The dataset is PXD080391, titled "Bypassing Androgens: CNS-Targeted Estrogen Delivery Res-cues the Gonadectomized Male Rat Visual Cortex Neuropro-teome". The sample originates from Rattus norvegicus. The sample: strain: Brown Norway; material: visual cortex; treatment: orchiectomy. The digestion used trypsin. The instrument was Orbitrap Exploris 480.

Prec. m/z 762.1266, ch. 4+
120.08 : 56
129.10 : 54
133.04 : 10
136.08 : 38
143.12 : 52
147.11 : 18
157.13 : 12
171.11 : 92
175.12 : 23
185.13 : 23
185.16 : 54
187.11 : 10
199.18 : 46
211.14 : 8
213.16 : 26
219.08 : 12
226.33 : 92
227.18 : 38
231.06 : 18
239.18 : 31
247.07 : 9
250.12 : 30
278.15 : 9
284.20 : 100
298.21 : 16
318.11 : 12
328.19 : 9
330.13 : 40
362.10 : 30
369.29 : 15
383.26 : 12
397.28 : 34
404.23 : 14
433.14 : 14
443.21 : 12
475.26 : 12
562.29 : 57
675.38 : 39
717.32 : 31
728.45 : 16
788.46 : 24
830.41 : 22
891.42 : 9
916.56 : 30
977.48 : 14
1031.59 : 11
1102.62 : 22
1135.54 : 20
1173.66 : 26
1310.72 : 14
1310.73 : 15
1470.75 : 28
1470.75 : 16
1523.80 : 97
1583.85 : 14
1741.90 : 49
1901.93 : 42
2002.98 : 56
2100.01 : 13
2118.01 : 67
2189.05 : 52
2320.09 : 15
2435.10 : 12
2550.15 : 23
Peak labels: 175.12 (y1+ +R) | 404.23 (y4+ +GAT) | 475.26 (y5+ +A) | 562.29 (y6+ +S) | 675.38 (y7+ +L) | 788.46 (y8+ +L) | 916.56 (y9+ +K) | 1031.59 (y10+ +D) | 1102.62 (y11+ +A) | 1173.66 (y12+ +A) | 1310.72 (y13+ +H) | 1470.75 (y14+ +C[+57.0215]) | 1583.85 (y15+ +I) | 1741.90 (y17+ +GT) | 1901.93 (y18+ +C[+57.0215]) | 2002.98 (y19+ +T) | 2118.01 (y20+ +D) | 2189.05 (y21+ +A) | 2320.09 (y22+ +M) | 2435.10 (y23+ +D) | 2550.15 (y24+ +D) | 171.11 (b2+ +VA) | 284.20 (b3+ +I) | 397.28 (b4+ +L) | 2100.01 (y20-H2O+) | 143.12 (a2+) | 369.29 (a4+) | 157.13 (int. AI-CO) | 185.13 (int. AI) | 185.16 (int. LV-CO) | 199.18 (int. IL-CO) | 213.16 (int. LV) | 219.08 (int. DM-CO) | 227.18 (int. IL) | 231.06 (int. DD) | 247.07 (int. DM) | 298.21 (int. AIL) | 318.11 (int. DMA) | 328.19 (int. LVD) | 330.13 (int. VDD) | 362.10 (int. DDM) | 433.14 (int. DDMA) | 443.21 (int. LVDD) | 133.04 (Imm-C(cam))
Candidate: VAILVDDMADTC[+57.0215]GTIC[+57.0215]HAADKLLSAGATR
Confidence in the match: confident, 99%
PTMs: carbamidomethylation on C12 and carbamidomethylation on C16
Calculated mass: 3044.4729 Da
Precursor error: +1.4 ppm
Explained intensity: 69%
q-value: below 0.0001
Residues the ladder does not order: V1-A2, G13-T14, G26-T28